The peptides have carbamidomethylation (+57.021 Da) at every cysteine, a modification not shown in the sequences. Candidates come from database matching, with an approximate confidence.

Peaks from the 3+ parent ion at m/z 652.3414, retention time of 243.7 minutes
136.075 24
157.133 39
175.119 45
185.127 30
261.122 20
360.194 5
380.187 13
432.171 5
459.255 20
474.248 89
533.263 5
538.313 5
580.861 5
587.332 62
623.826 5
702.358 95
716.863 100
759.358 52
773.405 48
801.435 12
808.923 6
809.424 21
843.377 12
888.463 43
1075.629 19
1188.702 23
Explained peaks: 136.075 = immonium Y; 157.133 = a2; 175.119 = y1; 185.127 = b2; 261.122 = PY internal; 360.194 = PYV internal; 474.248 = y4; 587.332 = y5; 702.358 = y6; 801.435 = y7; 888.463 = y8
Candidate peptides:
1. IAPYVAASFFSVDLPAMR (prob. 0.90)
Error: +0.1 ppm
Intensity explained: 58%
Bond coverage: 7 of 17
Source protein: Cell division protein FtsQ (ftsQ, Q88N73)
Organism: Pseudomonas putida
Stretches of unproven order: I1-A2, P3-F10, P15-M17

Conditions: Source species: Pseudomonas putida KT2440. Recorded for this sample: strain: PaW85 (KT2440 isogenic); material: whole cells; genotype: wild type; medium: M9 glucose + casamino acids; time: mid-log phase. Digestion: trypsin. For these measurements the instrument was LTQ Orbitrap XL.